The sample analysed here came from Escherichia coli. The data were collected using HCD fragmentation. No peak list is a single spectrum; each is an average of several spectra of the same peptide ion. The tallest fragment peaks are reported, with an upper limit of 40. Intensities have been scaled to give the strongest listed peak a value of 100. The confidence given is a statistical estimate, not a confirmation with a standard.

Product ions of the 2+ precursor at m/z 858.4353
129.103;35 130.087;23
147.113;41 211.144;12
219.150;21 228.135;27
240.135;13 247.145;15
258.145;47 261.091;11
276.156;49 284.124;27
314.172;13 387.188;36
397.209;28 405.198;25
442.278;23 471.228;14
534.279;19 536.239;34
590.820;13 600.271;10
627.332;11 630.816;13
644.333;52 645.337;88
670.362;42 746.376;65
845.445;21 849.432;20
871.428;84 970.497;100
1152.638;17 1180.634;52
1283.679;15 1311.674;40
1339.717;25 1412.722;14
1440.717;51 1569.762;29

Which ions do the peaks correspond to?
| m/z | ion |
|---|---|
| 129.103 | y1-H2O |
| 130.087 | y1-NH3 |
| 147.113 | y1 |
| 211.144 | int PL |
| 228.135 | b2 |
| 258.145 | y2-H2O |
| 261.091 | int ME |
| 276.156 | y2 |
| 387.188 | y3-H2O |
| 405.198 | y3 |
| 471.228 | int PLME |
| 534.279 | b10(2+) |
| 536.239 | y4 |
| 590.820 | b11(2+) |
| 600.271 | int PLMEE |
| 630.816 | y11(2+) |
| 746.376 | y6 |
| 845.445 | y7 |
| 849.432 | parent-H2O(2+) |
| 871.428 | b8 |
| 970.497 | b9 |
| 1152.638 | a11 |
| 1180.634 | b11 |
| 1283.679 | a12 |
| 1311.674 | b12 |
| 1412.722 | a13 |
| 1440.717 | b13 |
| 1569.762 | b14 |

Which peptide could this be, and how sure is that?
LNVESRGDVPLMEEK - 98%

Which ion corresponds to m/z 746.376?
mz=746.376; ion=y6; description=the last 6 residues (PLMEEK), charge 1+

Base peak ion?
The signal at m/z 970.497 corresponds to b9, namely the first 9 residues (LNVESRGDV), charge 1+.